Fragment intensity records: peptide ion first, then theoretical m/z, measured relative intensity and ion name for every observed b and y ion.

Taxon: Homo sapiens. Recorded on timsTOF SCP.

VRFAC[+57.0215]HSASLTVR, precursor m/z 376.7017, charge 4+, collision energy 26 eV
274.187	73	y2
317.660	55	b5++
375.235	33	y3
403.245	50	b3
429.706	95	b7++
465.224	58	b8++
474.282	52	b4
488.319	30	y4
508.740	58	b9++
634.313	100	b5

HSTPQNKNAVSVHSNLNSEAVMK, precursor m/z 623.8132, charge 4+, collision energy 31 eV
225.098	100	b2
276.132	70	b5++
278.153	42	y2
326.146	100	b3
333.154	68	b6++
377.222	13	y3
423.199	51	b4
448.259	24	y4
454.223	44	b8++
489.741	64	b9++
539.275	65	b10++
551.257	42	b5
577.301	29	y5
615.301	40	y11++
664.333	51	y6
664.835	44	y12++
665.300	7	b6
708.351	45	y13++
744.371	44	b14++
778.376	16	y7
793.395	14	b7
793.404	38	y15++
850.425	43	y16++
857.935	32	b16++
914.473	38	y17++
914.956	48	b17++
1005.503	40	y9
1077.544	17	b10
1092.535	36	y10
1164.576	7	b11

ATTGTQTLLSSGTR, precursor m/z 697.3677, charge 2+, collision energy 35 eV
331.161	47	b4
333.188	100	y3
420.220	64	y4
507.252	54	y5
620.336	88	y6
661.315	45	b7
733.420	53	y7
834.468	13	y8
962.527	23	y9
1120.596	58	y11
1221.643	22	y12

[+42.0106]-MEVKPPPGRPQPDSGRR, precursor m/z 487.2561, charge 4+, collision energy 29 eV
238.140	17	y4++
303.101	30	b2
331.220	4	y2
344.180	5	y6++
388.242	10	y3
402.169	4	b3
408.210	7	y7++
439.726	9	b8++
456.736	8	y8++
475.274	18	y4
517.776	4	b9++
530.264	5	b4
534.786	7	y9++
563.297	11	y10++
590.300	8	y5
611.824	38	y11++
627.317	4	b5
630.332	11	b11++
660.350	100	y12++
678.858	15	b12++
687.353	6	y6
708.876	28	y13++
724.370	4	b6
736.372	4	b13++
772.924	7	y14++
815.412	7	y7
878.444	3	b8
912.465	8	y8

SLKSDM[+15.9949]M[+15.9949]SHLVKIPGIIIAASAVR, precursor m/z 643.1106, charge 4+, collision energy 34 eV
416.250	41	b4
432.257	58	y4
503.294	93	y5
525.223	44	b9++
531.277	51	b5
574.331	72	y6
631.299	23	b11++
678.313	99	b6
687.415	100	y7
695.347	51	b12++
800.415	38	b14++
800.499	22	y8
828.926	80	b15++
885.468	60	b16++
913.583	18	y9
970.604	31	y10
998.552	21	b18++
1067.657	41	y11

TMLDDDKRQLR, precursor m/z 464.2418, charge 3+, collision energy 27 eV
288.203	24	y2
350.732	22	y5++
408.246	91	y6++
416.262	33	y3
465.759	51	y7++
523.273	39	y8++
552.261	44	b9++
572.363	28	y4
579.815	100	y9++
645.335	59	y10++

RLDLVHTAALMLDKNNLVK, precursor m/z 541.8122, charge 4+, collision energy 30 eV
246.181	31	y2
270.192	40	b2
358.227	50	y6++
367.719	48	b6++
385.219	60	b3
418.243	100	b7++
453.761	27	b8++
473.308	30	y4
489.280	80	b9++
498.303	37	b4
545.822	14	b10++
587.351	14	y5
594.344	24	y10++
597.372	48	b5
611.342	22	b11++
715.446	41	y6
715.905	36	y13++
725.398	31	b13++
830.473	23	y7
835.478	36	b7
943.557	19	y8
1074.598	21	y9

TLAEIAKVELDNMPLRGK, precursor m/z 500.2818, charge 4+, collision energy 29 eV
204.134	53	y2
215.139	60	b2
360.235	89	y3
415.219	35	b4
473.319	26	y4
570.372	100	y5
586.808	14	y10++
599.340	32	b6
701.413	42	y6
1271.678	17	y11

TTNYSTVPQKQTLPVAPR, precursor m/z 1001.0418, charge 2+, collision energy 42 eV
272.172	100	y2
317.146	35	b3
442.277	61	y4
480.209	88	b4
539.330	42	y5
652.414	26	y6
753.462	23	y7
767.357	74	b7
881.520	34	y8
1234.727	53	y11

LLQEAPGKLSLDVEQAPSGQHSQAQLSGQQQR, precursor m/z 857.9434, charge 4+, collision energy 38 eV
355.234	100	b3
431.236	49	y3
484.277	21	b4
519.303	76	b10++
555.314	49	b5
559.295	9	y4
616.316	26	y5
633.359	53	b12++
652.366	31	b6
682.893	47	b13++
703.348	24	y6
747.414	81	b14++
748.372	73	y13++
776.882	45	y14++
811.443	12	b15++
816.432	23	y7
820.398	77	y15++
837.483	44	b8
846.962	38	b16++
868.925	81	y16++
904.443	51	y17++
944.491	27	y8
968.473	74	y18++
1015.528	16	y9
1032.994	30	y19++
1143.590	41	y10
1230.619	22	y11
1265.710	31	b12

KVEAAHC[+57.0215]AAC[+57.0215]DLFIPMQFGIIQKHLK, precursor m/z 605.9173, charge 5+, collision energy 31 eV
397.256	29	y3
434.211	60	b8++
469.729	42	b9++
499.287	35	b5
525.351	23	y4
542.337	49	y9++
607.258	100	b11++
636.346	29	b6
653.409	14	y5
663.800	75	b12++
671.887	32	y11++
720.413	66	y12++
766.493	22	y6
776.955	42	y13++
796.377	29	b7
936.599	36	y8
938.451	24	b9